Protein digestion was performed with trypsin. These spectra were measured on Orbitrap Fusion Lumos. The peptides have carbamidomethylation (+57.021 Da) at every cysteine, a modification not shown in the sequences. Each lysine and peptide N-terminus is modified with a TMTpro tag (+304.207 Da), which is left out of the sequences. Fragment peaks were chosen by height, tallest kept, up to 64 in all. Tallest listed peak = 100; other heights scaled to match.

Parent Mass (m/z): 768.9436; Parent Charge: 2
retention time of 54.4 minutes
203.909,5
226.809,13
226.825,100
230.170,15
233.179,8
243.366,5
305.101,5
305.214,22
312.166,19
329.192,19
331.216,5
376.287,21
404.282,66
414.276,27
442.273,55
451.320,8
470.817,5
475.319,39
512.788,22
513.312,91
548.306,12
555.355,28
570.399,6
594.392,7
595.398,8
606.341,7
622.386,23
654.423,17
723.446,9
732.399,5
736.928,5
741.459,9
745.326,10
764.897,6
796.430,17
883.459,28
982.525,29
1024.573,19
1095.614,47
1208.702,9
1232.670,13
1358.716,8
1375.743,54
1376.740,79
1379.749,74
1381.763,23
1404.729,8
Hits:
1) HLVSPADALPGR [0.99]
Chemical formula: C62[13C]7H114N18[15N]2O19 | Mass error: -1.2 ppm | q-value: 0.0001
Interpreted peaks:
329.192: y_3 +PGR
513.312: y_5 +AL
796.430: y_8 +PAD
883.459: y_9 +S
982.525: y_10 +V
442.273: b_1 +H
555.355: b_2 +L
654.423: b_3 +V
741.459: b_4 +S
1024.573: b_7 +PAD
512.788: b_7++
1095.614: b_8 +A
548.306: b_8++
1208.702: b_9 +L
312.166: y_3-NH3
723.446: b_4-H2O
414.276: a_1
305.214: intact tag